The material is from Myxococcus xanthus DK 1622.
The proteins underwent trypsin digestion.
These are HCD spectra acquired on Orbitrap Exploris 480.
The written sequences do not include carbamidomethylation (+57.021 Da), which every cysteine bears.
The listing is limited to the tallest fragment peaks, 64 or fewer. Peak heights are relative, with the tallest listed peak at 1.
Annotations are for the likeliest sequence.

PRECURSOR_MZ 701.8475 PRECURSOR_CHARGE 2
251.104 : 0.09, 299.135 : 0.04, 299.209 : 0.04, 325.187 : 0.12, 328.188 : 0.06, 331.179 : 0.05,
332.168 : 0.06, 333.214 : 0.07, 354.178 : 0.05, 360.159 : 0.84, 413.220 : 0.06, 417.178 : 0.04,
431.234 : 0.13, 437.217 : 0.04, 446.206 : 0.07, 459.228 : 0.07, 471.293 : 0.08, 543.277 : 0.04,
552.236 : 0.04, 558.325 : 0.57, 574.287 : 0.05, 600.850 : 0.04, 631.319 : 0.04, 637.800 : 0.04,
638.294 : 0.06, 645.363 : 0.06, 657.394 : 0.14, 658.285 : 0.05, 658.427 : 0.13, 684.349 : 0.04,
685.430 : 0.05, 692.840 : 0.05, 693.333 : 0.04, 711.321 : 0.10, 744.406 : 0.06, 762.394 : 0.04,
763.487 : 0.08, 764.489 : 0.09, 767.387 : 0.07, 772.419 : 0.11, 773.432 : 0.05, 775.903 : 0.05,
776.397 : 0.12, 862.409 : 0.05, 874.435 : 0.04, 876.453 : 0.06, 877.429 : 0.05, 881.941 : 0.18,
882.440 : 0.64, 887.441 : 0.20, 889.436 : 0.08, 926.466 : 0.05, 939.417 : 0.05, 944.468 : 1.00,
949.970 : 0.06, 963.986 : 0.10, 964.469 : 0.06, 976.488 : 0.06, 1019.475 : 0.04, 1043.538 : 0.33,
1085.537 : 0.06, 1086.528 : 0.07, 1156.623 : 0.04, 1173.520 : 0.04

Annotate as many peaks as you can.
y3+ at 333.214; y5+ at 558.325; y6+ at 657.394; y7+ at 772.419; y8+ at 887.441; y9+ at 944.468; y10+ at 1043.538; y11+ at 1156.623; b3+ at 360.159; b4+ at 459.228; y9-H2O+ at 926.466; a3+ at 332.168; a4+ at 431.234; p-H2O++ at 692.840; p-NH3++ at 693.333; internal VPQ at 325.187; internal DLV at 328.188

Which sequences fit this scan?
MDLVGN[+0.9840]DVPQVSK, almost certain

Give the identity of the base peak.
Ion: y9+. m/z: 944.468. Corresponds to the last 9 residues (GNDVPQVSK), charge 1+.

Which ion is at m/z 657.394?
The peak at m/z 657.394 belongs to y6+, i.e. the last 6 residues (VPQVSK), charge 1+.

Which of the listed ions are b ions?
b3 and b4.

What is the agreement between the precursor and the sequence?
Theoretical m/z 701.8478; mass error -0.4 ppm.